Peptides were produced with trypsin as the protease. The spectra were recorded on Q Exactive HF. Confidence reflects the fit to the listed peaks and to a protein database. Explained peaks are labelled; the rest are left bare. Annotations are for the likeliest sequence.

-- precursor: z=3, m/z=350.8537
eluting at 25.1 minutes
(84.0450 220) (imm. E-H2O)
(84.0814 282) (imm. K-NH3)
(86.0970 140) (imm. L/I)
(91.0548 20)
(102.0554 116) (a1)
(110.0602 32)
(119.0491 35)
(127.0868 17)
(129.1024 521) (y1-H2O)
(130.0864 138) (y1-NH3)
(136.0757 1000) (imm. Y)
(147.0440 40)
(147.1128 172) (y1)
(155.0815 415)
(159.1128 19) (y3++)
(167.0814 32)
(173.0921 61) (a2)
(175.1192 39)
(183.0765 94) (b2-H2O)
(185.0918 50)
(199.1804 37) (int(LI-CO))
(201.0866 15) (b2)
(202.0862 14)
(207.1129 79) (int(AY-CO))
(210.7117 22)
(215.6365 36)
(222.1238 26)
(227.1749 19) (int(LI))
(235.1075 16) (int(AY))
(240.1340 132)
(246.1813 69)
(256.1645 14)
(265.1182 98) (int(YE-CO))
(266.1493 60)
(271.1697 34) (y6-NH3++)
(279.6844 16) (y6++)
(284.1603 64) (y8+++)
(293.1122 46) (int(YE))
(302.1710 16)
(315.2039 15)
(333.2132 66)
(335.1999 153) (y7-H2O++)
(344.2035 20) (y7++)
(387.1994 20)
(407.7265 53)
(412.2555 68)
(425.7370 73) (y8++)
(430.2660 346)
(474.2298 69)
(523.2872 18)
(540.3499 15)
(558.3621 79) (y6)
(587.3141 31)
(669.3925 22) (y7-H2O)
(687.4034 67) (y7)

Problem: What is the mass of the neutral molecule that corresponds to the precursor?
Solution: The calculation (m/z − 1.00728) × 3 returns 1049.539 Da.

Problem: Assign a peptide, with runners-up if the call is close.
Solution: EAYEAGLIGK
Estimated confidence: 98%